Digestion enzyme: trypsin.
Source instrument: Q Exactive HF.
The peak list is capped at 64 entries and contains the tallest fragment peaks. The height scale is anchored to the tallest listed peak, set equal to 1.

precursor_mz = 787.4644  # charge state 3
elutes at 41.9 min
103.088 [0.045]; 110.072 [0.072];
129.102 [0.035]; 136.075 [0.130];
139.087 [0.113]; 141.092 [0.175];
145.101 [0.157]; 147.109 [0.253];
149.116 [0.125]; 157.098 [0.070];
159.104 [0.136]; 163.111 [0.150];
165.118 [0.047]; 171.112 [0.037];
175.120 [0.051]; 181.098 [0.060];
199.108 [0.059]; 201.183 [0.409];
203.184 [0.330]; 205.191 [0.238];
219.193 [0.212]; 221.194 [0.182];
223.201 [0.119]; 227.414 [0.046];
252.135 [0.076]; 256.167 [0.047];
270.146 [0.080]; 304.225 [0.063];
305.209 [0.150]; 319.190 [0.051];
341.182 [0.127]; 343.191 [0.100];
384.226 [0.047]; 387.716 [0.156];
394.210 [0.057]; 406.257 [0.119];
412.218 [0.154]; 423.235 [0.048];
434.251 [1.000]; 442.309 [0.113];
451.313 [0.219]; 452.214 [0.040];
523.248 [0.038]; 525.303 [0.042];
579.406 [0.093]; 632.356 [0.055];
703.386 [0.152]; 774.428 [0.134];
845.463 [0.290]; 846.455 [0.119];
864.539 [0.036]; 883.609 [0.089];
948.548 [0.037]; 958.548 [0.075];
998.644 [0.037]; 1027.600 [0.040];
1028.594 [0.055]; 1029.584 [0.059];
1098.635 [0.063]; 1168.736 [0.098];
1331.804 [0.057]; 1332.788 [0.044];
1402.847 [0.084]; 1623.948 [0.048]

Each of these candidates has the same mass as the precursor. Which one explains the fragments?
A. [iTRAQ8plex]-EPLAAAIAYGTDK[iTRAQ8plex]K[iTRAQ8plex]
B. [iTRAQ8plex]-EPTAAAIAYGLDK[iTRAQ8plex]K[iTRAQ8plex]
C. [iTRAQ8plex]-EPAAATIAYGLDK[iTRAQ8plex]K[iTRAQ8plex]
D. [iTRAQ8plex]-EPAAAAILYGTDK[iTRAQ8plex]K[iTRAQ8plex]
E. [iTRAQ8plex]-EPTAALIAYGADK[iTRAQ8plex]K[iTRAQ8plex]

The answer is [iTRAQ8plex]-EPTAAAIAYGLDK[iTRAQ8plex]K[iTRAQ8plex], option B. For the b and y ions, the match counts are 5 for A, 14 for B, 11 for C, 5 for D and 8 for E.

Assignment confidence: 99%
Marked peaks: y1 at 451.313, y2 at 883.609, y2 2+ at 442.309, y3 at 998.644, y5 at 1168.736, y6 at 1331.804, y7 at 1402.847, b1 at 434.251, b3 at 632.356, b4 at 703.386, b5 at 774.428, b6 at 845.463, b7 at 958.548, b8 at 1029.584, a1 at 406.257, int. PTA-H2O at 252.135, int. AAI at 256.167, int. PTA at 270.146, int. PTAA at 341.182, int. PTAAA at 412.218, int. PTAAAI at 525.303, Y immonium at 136.075, whole tag at 305.209